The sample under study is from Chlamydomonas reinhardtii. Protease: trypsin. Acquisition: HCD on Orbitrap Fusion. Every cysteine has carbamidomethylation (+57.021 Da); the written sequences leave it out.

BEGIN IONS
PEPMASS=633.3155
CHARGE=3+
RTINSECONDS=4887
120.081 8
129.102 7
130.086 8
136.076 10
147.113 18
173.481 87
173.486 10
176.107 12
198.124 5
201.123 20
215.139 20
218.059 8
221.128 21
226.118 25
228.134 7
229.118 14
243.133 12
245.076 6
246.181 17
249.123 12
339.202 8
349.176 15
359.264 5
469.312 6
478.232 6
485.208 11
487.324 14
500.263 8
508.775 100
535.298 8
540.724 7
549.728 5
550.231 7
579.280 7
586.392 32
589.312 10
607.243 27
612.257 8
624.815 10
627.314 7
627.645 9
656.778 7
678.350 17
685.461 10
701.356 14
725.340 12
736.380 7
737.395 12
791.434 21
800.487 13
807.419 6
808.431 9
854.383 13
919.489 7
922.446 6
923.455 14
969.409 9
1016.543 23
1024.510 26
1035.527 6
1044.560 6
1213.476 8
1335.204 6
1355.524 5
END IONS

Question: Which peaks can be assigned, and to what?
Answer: y1 = 147.113 | y2 = 246.181 | y3 = 359.264 | y4 = 487.324 | y5 = 586.392 | y6 = 685.461 | y7 = 800.487 | y9 = 1044.560 | b2 = 218.059 | b6 = 612.257 | b7 = 725.340 | b8 = 854.383 | b9 = 969.409 | b9(2+) = 485.208 | b10(2+) = 549.728 | b11 = 1213.476 | b11(2+) = 607.243 | b12(2+) = 656.778 | y1-18 = 129.102 | y1-17 = 130.086 | y4-18 = 469.312 | b10-18(2+) = 540.724 | precursor-18(3+) = 627.314 | precursor-17(3+) = 627.645 | b10(2+) 13C = 550.231

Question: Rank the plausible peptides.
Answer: CGLSHGLEDEDVVQIVK
Certainty: 0.99
Probable co-eluting peptide: FTPQLVTAMEK (2+), giving b2 = 249.123 | y4 = 478.232 | y5 = 579.280 | y6 = 678.350 | y7 = 791.434 | y8 = 919.489 | y9 = 1016.543